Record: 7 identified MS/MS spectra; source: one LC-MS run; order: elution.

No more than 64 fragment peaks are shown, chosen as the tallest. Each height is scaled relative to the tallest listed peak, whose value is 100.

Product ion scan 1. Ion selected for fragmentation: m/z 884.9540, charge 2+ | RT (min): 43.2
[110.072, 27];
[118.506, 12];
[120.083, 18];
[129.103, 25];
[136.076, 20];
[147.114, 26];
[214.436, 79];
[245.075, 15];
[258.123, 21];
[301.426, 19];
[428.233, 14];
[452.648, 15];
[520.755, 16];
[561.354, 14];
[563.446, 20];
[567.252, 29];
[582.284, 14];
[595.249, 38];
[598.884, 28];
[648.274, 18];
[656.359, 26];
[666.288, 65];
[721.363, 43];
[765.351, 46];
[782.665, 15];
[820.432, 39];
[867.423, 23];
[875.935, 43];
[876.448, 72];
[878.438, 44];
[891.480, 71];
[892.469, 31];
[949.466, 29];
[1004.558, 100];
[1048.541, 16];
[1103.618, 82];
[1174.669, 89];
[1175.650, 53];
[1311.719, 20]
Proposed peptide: EDVNHAVLAVGYGATPR - very high
Matched peaks:
[110.072, 27] = Imm-H;
[118.506, 12] = ?;
[120.083, 18] = ?;
[129.103, 25] = ?;
[136.076, 20] = Imm-Y;
[147.114, 26] = ?;
[214.436, 79] = ?;
[245.075, 15] = b2;
[258.123, 21] = ?;
[301.426, 19] = ?;
[428.233, 14] = ?;
[452.648, 15] = ?;
[520.755, 16] = ?;
[561.354, 14] = ?;
[563.446, 20] = ?;
[567.252, 29] = a5;
[582.284, 14] = ?;
[595.249, 38] = b5;
[598.884, 28] = ?;
[648.274, 18] = b6-H2O;
[656.359, 26] = y13 2+;
[666.288, 65] = b6;
[721.363, 43] = y7;
[765.351, 46] = b7;
[782.665, 15] = ?;
[820.432, 39] = y8;
[867.423, 23] = ?;
[875.935, 43] = prec-H2O 2+;
[876.448, 72] = prec-NH3 2+;
[878.438, 44] = b8;
[891.480, 71] = y9;
[892.469, 31] = ?;
[949.466, 29] = b9;
[1004.558, 100] = y10;
[1048.541, 16] = b10;
[1103.618, 82] = y11;
[1174.669, 89] = y12;
[1175.650, 53] = ?;
[1311.719, 20] = y13

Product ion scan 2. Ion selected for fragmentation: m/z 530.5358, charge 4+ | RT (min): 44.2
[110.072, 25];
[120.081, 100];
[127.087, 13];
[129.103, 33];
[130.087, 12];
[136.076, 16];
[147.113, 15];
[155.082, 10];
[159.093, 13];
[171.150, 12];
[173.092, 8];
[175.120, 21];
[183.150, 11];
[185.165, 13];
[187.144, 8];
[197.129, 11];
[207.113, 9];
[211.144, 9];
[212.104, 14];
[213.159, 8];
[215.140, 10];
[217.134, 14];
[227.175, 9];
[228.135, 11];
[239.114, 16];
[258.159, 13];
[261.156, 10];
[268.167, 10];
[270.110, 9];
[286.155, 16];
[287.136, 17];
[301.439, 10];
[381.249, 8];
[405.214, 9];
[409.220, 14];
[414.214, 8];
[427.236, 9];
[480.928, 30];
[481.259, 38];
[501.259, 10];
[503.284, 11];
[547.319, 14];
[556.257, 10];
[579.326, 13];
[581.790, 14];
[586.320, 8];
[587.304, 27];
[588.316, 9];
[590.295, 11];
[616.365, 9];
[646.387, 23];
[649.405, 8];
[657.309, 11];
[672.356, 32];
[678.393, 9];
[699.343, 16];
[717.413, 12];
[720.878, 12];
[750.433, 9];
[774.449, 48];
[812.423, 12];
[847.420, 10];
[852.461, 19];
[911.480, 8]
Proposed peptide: LVM(ox)EAASHHLTPVTLELGGK - high
Matched peaks:
[110.072, 25] = Imm-H;
[120.081, 100] = ?;
[127.087, 13] = ?;
[129.103, 33] = y1-H2O;
[130.087, 12] = y1-NH3;
[136.076, 16] = ?;
[147.113, 15] = y1;
[155.082, 10] = ?;
[159.093, 13] = ?;
[171.150, 12] = ?;
[173.092, 8] = ?;
[175.120, 21] = ?;
[183.150, 11] = ?;
[185.165, 13] = a2;
[187.144, 8] = ?;
[197.129, 11] = ?;
[207.113, 9] = ?;
[211.144, 9] = ?;
[212.104, 14] = ?;
[213.159, 8] = b2;
[215.140, 10] = ?;
[217.134, 14] = ?;
[227.175, 9] = ?;
[228.135, 11] = ?;
[239.114, 16] = ?;
[258.159, 13] = ?;
[261.156, 10] = y3;
[268.167, 10] = ?;
[270.110, 9] = ?;
[286.155, 16] = ?;
[287.136, 17] = ?;
[301.439, 10] = ?;
[381.249, 8] = ?;
[405.214, 9] = ?;
[409.220, 14] = ?;
[414.214, 8] = ?;
[427.236, 9] = ?;
[480.928, 30] = ?;
[481.259, 38] = ?;
[501.259, 10] = ?;
[503.284, 11] = y5;
[547.319, 14] = ?;
[556.257, 10] = ?;
[579.326, 13] = ?;
[581.790, 14] = ?;
[586.320, 8] = ?;
[587.304, 27] = ?;
[588.316, 9] = ?;
[590.295, 11] = ?;
[616.365, 9] = y6;
[646.387, 23] = ?;
[649.405, 8] = ?;
[657.309, 11] = ?;
[672.356, 32] = ?;
[678.393, 9] = ?;
[699.343, 16] = ?;
[717.413, 12] = y7;
[720.878, 12] = ?;
[750.433, 9] = ?;
[774.449, 48] = ?;
[812.423, 12] = ?;
[847.420, 10] = ?;
[852.461, 19] = ?;
[911.480, 8] = ?

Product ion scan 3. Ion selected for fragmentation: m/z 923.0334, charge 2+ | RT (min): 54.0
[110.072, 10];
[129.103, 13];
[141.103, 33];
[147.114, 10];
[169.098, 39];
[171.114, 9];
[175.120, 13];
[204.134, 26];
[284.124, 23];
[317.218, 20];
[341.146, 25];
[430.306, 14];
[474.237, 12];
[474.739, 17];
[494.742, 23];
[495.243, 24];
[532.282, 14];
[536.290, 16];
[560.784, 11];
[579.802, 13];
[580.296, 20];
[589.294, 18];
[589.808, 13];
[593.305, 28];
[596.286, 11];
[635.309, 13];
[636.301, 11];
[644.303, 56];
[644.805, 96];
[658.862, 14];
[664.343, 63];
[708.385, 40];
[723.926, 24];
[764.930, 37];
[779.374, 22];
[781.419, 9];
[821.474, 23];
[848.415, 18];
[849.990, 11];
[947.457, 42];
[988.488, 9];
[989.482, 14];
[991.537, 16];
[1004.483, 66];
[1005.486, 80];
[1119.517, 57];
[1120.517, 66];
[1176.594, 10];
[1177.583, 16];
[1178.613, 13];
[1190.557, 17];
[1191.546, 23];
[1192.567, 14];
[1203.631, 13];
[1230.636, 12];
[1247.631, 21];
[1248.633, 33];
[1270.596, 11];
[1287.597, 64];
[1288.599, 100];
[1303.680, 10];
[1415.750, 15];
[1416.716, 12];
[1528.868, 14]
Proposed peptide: LAVDHEAVRPDLVILGK - very high
Matched peaks:
[110.072, 10] = Imm-H;
[129.103, 13] = y1-H2O;
[141.103, 33] = ?;
[147.114, 10] = y1;
[169.098, 39] = ?;
[171.114, 9] = ?;
[175.120, 13] = ?;
[204.134, 26] = y2;
[284.124, 23] = ?;
[317.218, 20] = y3;
[341.146, 25] = ?;
[430.306, 14] = y4;
[474.237, 12] = ?;
[474.739, 17] = ?;
[494.742, 23] = ?;
[495.243, 24] = ?;
[532.282, 14] = ?;
[536.290, 16] = b5;
[560.784, 11] = ?;
[579.802, 13] = ?;
[580.296, 20] = ?;
[589.294, 18] = ?;
[589.808, 13] = ?;
[593.305, 28] = b11-H2O 2+;
[596.286, 11] = ?;
[635.309, 13] = ?;
[636.301, 11] = ?;
[644.303, 56] = ?;
[644.805, 96] = ?;
[658.862, 14] = b12 2+;
[664.343, 63] = ?;
[708.385, 40] = b13 2+;
[723.926, 24] = y13 2+;
[764.930, 37] = b14 2+;
[779.374, 22] = ?;
[781.419, 9] = ?;
[821.474, 23] = b15 2+;
[848.415, 18] = ?;
[849.990, 11] = b16 2+;
[947.457, 42] = ?;
[988.488, 9] = ?;
[989.482, 14] = ?;
[991.537, 16] = b9;
[1004.483, 66] = ?;
[1005.486, 80] = ?;
[1119.517, 57] = ?;
[1120.517, 66] = ?;
[1176.594, 10] = ?;
[1177.583, 16] = ?;
[1178.613, 13] = ?;
[1190.557, 17] = ?;
[1191.546, 23] = ?;
[1192.567, 14] = ?;
[1203.631, 13] = b11;
[1230.636, 12] = ?;
[1247.631, 21] = ?;
[1248.633, 33] = ?;
[1270.596, 11] = ?;
[1287.597, 64] = ?;
[1288.599, 100] = ?;
[1303.680, 10] = ?;
[1415.750, 15] = b13;
[1416.716, 12] = ?;
[1528.868, 14] = b14

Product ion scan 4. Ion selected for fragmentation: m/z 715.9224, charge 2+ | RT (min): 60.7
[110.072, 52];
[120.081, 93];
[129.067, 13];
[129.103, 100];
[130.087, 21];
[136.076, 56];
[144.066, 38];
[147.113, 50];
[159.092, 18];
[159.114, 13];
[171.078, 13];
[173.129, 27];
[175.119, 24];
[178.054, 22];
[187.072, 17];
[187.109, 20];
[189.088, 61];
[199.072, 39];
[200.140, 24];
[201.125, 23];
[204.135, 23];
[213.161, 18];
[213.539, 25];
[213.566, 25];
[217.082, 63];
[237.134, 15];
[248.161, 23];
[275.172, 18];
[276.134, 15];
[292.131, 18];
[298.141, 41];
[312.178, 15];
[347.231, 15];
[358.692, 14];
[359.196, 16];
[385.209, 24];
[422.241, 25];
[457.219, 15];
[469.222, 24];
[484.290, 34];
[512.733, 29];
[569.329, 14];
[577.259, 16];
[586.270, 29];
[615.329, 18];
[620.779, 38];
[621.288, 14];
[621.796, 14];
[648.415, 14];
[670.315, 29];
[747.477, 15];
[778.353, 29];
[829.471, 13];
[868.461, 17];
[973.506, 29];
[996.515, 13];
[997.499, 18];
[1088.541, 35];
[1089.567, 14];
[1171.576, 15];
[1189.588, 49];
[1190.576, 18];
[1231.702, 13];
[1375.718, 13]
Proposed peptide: AKQDQLVLIFAGK - very high
Matched peaks:
[110.072, 52] = ?;
[120.081, 93] = Imm-F;
[129.067, 13] = ?;
[129.103, 100] = y1-H2O;
[130.087, 21] = y1-NH3;
[136.076, 56] = ?;
[144.066, 38] = ?;
[147.113, 50] = y1;
[159.092, 18] = ?;
[159.114, 13] = ?;
[171.078, 13] = ?;
[173.129, 27] = ?;
[175.119, 24] = ?;
[178.054, 22] = ?;
[187.072, 17] = ?;
[187.109, 20] = y2-NH3;
[189.088, 61] = ?;
[199.072, 39] = ?;
[200.140, 24] = b2;
[201.125, 23] = ?;
[204.135, 23] = y2;
[213.161, 18] = ?;
[213.539, 25] = ?;
[213.566, 25] = ?;
[217.082, 63] = ?;
[237.134, 15] = ?;
[248.161, 23] = ?;
[275.172, 18] = y3;
[276.134, 15] = ?;
[292.131, 18] = ?;
[298.141, 41] = ?;
[312.178, 15] = ?;
[347.231, 15] = ?;
[358.692, 14] = ?;
[359.196, 16] = ?;
[385.209, 24] = ?;
[422.241, 25] = y4;
[457.219, 15] = ?;
[469.222, 24] = ?;
[484.290, 34] = ?;
[512.733, 29] = ?;
[569.329, 14] = ?;
[577.259, 16] = ?;
[586.270, 29] = ?;
[615.329, 18] = ?;
[620.779, 38] = ?;
[621.288, 14] = ?;
[621.796, 14] = ?;
[648.415, 14] = y6;
[670.315, 29] = ?;
[747.477, 15] = y7;
[778.353, 29] = ?;
[829.471, 13] = ?;
[868.461, 17] = ?;
[973.506, 29] = ?;
[996.515, 13] = ?;
[997.499, 18] = ?;
[1088.541, 35] = ?;
[1089.567, 14] = ?;
[1171.576, 15] = ?;
[1189.588, 49] = ?;
[1190.576, 18] = ?;
[1231.702, 13] = y11;
[1375.718, 13] = ?

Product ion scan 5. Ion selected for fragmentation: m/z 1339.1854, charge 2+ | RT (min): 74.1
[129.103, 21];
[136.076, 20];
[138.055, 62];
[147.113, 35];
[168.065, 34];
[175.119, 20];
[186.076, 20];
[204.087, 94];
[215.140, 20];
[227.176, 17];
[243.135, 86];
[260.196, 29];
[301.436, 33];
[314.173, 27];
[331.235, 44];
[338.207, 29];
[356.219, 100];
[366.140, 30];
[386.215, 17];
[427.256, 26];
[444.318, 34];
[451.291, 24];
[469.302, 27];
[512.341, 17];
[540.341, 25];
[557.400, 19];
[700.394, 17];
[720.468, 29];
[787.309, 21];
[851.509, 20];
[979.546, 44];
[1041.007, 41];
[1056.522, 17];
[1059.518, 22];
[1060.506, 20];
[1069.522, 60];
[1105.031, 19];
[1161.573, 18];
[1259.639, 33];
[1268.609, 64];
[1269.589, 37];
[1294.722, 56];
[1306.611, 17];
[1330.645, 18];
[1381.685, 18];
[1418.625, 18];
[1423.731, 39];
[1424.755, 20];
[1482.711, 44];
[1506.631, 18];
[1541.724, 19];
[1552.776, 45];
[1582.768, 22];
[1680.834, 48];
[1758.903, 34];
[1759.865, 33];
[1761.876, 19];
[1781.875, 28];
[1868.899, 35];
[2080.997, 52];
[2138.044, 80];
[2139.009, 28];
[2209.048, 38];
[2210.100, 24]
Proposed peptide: ELLLAGPDSTQEESEVQMYLLALK - very high
Matched peaks:
[129.103, 21] = y1-H2O;
[136.076, 20] = Imm-Y;
[138.055, 62] = ?;
[147.113, 35] = y1;
[168.065, 34] = ?;
[175.119, 20] = ?;
[186.076, 20] = ?;
[204.087, 94] = ?;
[215.140, 20] = a2;
[227.176, 17] = int. LL;
[243.135, 86] = b2;
[260.196, 29] = y2;
[301.436, 33] = ?;
[314.173, 27] = ?;
[331.235, 44] = y3;
[338.207, 29] = b3-H2O;
[356.219, 100] = b3;
[366.140, 30] = ?;
[386.215, 17] = ?;
[427.256, 26] = ?;
[444.318, 34] = y4;
[451.291, 24] = b4-H2O;
[469.302, 27] = b4;
[512.341, 17] = a5;
[540.341, 25] = b5;
[557.400, 19] = y5;
[700.394, 17] = ?;
[720.468, 29] = y6;
[787.309, 21] = ?;
[851.509, 20] = y7;
[979.546, 44] = y8;
[1041.007, 41] = y18 2+;
[1056.522, 17] = ?;
[1059.518, 22] = ?;
[1060.506, 20] = y19-H2O 2+;
[1069.522, 60] = y19 2+;
[1105.031, 19] = y20 2+;
[1161.573, 18] = y21 2+;
[1259.639, 33] = ?;
[1268.609, 64] = ?;
[1269.589, 37] = ?;
[1294.722, 56] = y11;
[1306.611, 17] = ?;
[1330.645, 18] = ?;
[1381.685, 18] = ?;
[1418.625, 18] = ?;
[1423.731, 39] = y12;
[1424.755, 20] = ?;
[1482.711, 44] = ?;
[1506.631, 18] = ?;
[1541.724, 19] = ?;
[1552.776, 45] = y13;
[1582.768, 22] = ?;
[1680.834, 48] = y14;
[1758.903, 34] = ?;
[1759.865, 33] = ?;
[1761.876, 19] = ?;
[1781.875, 28] = y15;
[1868.899, 35] = y16;
[2080.997, 52] = y18;
[2138.044, 80] = y19;
[2139.009, 28] = ?;
[2209.048, 38] = y20;
[2210.100, 24] = ?

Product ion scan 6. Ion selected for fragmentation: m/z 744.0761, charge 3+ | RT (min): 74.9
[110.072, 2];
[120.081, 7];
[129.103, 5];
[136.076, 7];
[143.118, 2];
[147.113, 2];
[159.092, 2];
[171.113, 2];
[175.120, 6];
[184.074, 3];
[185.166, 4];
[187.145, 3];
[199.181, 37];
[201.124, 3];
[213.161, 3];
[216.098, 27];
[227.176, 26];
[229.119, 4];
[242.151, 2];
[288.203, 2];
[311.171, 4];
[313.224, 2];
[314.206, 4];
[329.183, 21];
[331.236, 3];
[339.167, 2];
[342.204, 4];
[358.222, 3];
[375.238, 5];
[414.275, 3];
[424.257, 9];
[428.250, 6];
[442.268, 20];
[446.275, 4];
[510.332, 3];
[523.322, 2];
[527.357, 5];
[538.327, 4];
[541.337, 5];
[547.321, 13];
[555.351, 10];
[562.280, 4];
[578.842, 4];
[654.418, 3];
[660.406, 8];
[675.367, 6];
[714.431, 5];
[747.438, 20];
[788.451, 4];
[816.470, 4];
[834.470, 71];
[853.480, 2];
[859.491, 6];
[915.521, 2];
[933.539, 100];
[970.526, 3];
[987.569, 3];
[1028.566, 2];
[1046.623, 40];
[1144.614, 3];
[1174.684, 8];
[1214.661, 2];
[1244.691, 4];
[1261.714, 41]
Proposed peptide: LDILVNNAYAGVQAILDNVSK - high
Matched peaks:
[110.072, 2] = ?;
[120.081, 7] = ?;
[129.103, 5] = y1-H2O;
[136.076, 7] = Imm-Y;
[143.118, 2] = ?;
[147.113, 2] = y1;
[159.092, 2] = ?;
[171.113, 2] = ?;
[175.120, 6] = ?;
[184.074, 3] = ?;
[185.166, 4] = ?;
[187.145, 3] = ?;
[199.181, 37] = ?;
[201.124, 3] = a2;
[213.161, 3] = ?;
[216.098, 27] = ?;
[227.176, 26] = ?;
[229.119, 4] = b2;
[242.151, 2] = ?;
[288.203, 2] = ?;
[311.171, 4] = ?;
[313.224, 2] = ?;
[314.206, 4] = a3;
[329.183, 21] = y6-H2O 2+;
[331.236, 3] = ?;
[339.167, 2] = ?;
[342.204, 4] = b3;
[358.222, 3] = ?;
[375.238, 5] = ?;
[414.275, 3] = ?;
[424.257, 9] = ?;
[428.250, 6] = ?;
[442.268, 20] = ?;
[446.275, 4] = ?;
[510.332, 3] = ?;
[523.322, 2] = ?;
[527.357, 5] = ?;
[538.327, 4] = ?;
[541.337, 5] = ?;
[547.321, 13] = ?;
[555.351, 10] = ?;
[562.280, 4] = y5;
[578.842, 4] = ?;
[654.418, 3] = ?;
[660.406, 8] = ?;
[675.367, 6] = y6;
[714.431, 5] = ?;
[747.438, 20] = ?;
[788.451, 4] = y7;
[816.470, 4] = ?;
[834.470, 71] = ?;
[853.480, 2] = b8;
[859.491, 6] = y8;
[915.521, 2] = ?;
[933.539, 100] = ?;
[970.526, 3] = y9-NH3;
[987.569, 3] = ?;
[1028.566, 2] = ?;
[1046.623, 40] = ?;
[1144.614, 3] = b11;
[1174.684, 8] = ?;
[1214.661, 2] = y12;
[1244.691, 4] = ?;
[1261.714, 41] = ?
Probably mixed in: LISQIVSSITASLR (2+, m/z 744.44): 175.12 -> y1; 227.18 -> b2; 288.20 -> y2; 375.24 -> y3; 442.27 -> b4; 446.28 -> y4; 547.32 -> y5; 555.35 -> b5; 654.42 -> b6; 660.41 -> y6; 747.44 -> y7; 834.47 -> y8; 933.54 -> y9; 1046.62 -> y10; 1174.68 -> y11; 1261.71 -> y12

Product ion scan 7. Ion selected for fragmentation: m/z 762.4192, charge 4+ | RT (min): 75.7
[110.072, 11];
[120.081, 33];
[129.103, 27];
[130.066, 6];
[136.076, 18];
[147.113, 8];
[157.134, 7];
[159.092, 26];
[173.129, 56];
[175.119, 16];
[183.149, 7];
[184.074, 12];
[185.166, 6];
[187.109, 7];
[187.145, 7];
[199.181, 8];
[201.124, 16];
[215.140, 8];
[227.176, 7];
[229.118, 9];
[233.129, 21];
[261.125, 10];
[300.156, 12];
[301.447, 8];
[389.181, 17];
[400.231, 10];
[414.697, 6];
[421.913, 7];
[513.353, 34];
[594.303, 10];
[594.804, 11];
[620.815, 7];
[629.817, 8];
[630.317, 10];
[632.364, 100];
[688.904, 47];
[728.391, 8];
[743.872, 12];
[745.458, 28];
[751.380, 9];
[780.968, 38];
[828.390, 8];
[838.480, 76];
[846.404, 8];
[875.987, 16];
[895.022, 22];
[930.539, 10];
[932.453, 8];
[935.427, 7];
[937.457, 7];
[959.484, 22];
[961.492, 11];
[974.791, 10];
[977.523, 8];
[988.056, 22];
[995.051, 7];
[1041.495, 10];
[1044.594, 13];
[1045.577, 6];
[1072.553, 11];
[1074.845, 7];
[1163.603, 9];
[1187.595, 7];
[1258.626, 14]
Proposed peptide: KEGNASGTTLLDALDAILPPSRPTDKPLR - high
Matched peaks:
[110.072, 11] = ?;
[120.081, 33] = ?;
[129.103, 27] = ?;
[130.066, 6] = ?;
[136.076, 18] = ?;
[147.113, 8] = ?;
[157.134, 7] = ?;
[159.092, 26] = ?;
[173.129, 56] = ?;
[175.119, 16] = y1;
[183.149, 7] = ?;
[184.074, 12] = ?;
[185.166, 6] = ?;
[187.109, 7] = ?;
[187.145, 7] = int. TL-CO;
[199.181, 8] = int. LL-CO;
[201.124, 16] = int. LD-CO;
[215.140, 8] = int. TL;
[227.176, 7] = int. LL;
[229.118, 9] = int. LD;
[233.129, 21] = ?;
[261.125, 10] = ?;
[300.156, 12] = int. LDA;
[301.447, 8] = ?;
[389.181, 17] = ?;
[400.231, 10] = ?;
[414.697, 6] = b9-H2O 2+;
[421.913, 7] = y11 3+;
[513.353, 34] = y4;
[594.303, 10] = b12 2+;
[594.804, 11] = b12 2+ M+1;
[620.815, 7] = b13-H2O 2+;
[629.817, 8] = b13 2+;
[630.317, 10] = b13 2+ M+1;
[632.364, 100] = y11 2+;
[688.904, 47] = y12 2+;
[728.391, 8] = ?;
[743.872, 12] = b15 2+;
[745.458, 28] = y13 2+;
[751.380, 9] = ?;
[780.968, 38] = y14 2+;
[828.390, 8] = b9-H2O;
[838.480, 76] = y15 2+;
[846.404, 8] = b9;
[875.987, 16] = ?;
[895.022, 22] = y16 2+;
[930.539, 10] = y17 2+;
[932.453, 8] = ?;
[935.427, 7] = ?;
[937.457, 7] = ?;
[959.484, 22] = b10;
[961.492, 11] = ?;
[974.791, 10] = ?;
[977.523, 8] = ?;
[988.056, 22] = y18 2+;
[995.051, 7] = ?;
[1041.495, 10] = ?;
[1044.594, 13] = y19 2+;
[1045.577, 6] = ?;
[1072.553, 11] = b11;
[1074.845, 7] = ?;
[1163.603, 9] = ?;
[1187.595, 7] = b12;
[1258.626, 14] = b13

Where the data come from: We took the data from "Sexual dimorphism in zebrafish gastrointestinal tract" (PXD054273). Sample species: Danio rerio. Proteolytic enzyme: trypsin. Fragment spectra were generated by HCD and measured on Q Exactive HF.